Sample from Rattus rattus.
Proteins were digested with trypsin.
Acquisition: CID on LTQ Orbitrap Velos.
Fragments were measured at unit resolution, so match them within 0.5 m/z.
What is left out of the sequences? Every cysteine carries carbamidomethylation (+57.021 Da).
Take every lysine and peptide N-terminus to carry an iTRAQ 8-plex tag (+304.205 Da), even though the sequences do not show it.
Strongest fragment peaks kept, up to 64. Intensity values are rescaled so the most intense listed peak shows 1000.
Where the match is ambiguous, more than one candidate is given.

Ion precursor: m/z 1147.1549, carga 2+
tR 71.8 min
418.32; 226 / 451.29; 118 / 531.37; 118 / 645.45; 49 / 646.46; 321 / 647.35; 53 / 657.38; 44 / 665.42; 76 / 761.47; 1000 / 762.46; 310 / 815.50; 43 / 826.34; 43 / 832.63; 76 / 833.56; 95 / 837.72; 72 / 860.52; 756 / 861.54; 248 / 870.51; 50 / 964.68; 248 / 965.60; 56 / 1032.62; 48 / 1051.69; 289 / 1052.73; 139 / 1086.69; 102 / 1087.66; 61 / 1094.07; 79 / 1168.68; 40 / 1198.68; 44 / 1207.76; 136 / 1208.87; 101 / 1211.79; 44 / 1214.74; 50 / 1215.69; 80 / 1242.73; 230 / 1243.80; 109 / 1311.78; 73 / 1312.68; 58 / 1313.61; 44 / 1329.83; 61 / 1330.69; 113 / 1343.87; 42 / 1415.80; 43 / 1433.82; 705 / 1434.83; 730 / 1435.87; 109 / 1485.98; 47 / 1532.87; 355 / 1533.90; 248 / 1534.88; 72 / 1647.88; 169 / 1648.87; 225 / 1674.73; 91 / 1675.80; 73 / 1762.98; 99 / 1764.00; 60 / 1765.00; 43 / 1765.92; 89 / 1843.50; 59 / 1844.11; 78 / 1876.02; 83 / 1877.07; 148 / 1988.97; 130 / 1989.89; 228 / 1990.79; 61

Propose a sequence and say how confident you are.
ILDDVPEGVSPTTTLK (0.99)

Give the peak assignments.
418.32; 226 b1 / 451.29; 118 y1 / 531.37; 118 b2 / 645.45; 49 ? / 646.46; 321 b3 / 647.35; 53 b3+i / 657.38; 44 ? / 665.42; 76 y3 / 761.47; 1000 b4 / 762.46; 310 b4+i / 815.50; 43 y13-H2O^2 / 826.34; 43 ? / 832.63; 76 a5 / 833.56; 95 ? / 837.72; 72 ? / 860.52; 756 b5 / 861.54; 248 b5+i / 870.51; 50 ? / 964.68; 248 y6 / 965.60; 56 y6+i / 1032.62; 48 ? / 1051.69; 289 y7 / 1052.73; 139 y7+i / 1086.69; 102 b7 / 1087.66; 61 b7+i / 1094.07; 79 ? / 1168.68; 40 ? / 1198.68; 44 ? / 1207.76; 136 y9 / 1208.87; 101 y9+i / 1211.79; 44 ? / 1214.74; 50 a9 / 1215.69; 80 ? / 1242.73; 230 b9 / 1243.80; 109 b9+i / 1311.78; 73 b10-H2O / 1312.68; 58 b10-H2O+i / 1313.61; 44 ? / 1329.83; 61 b10 / 1330.69; 113 ? / 1343.87; 42 ? / 1415.80; 43 y11-H2O / 1433.82; 705 y11 / 1434.83; 730 y11+i / 1435.87; 109 ? / 1485.98; 47 ? / 1532.87; 355 y12 / 1533.90; 248 y12+i / 1534.88; 72 ? / 1647.88; 169 y13 / 1648.87; 225 ? / 1674.73; 91 ? / 1675.80; 73 ? / 1762.98; 99 y14 / 1764.00; 60 y14+i / 1765.00; 43 ? / 1765.92; 89 ? / 1843.50; 59 ? / 1844.11; 78 ? / 1876.02; 83 y15 / 1877.07; 148 ? / 1988.97; 130 ? / 1989.89; 228 ? / 1990.79; 61 ?

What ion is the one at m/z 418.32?
At m/z 418.32: b1, corresponding to the first residue (I), charge 1+.

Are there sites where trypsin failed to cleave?
None present.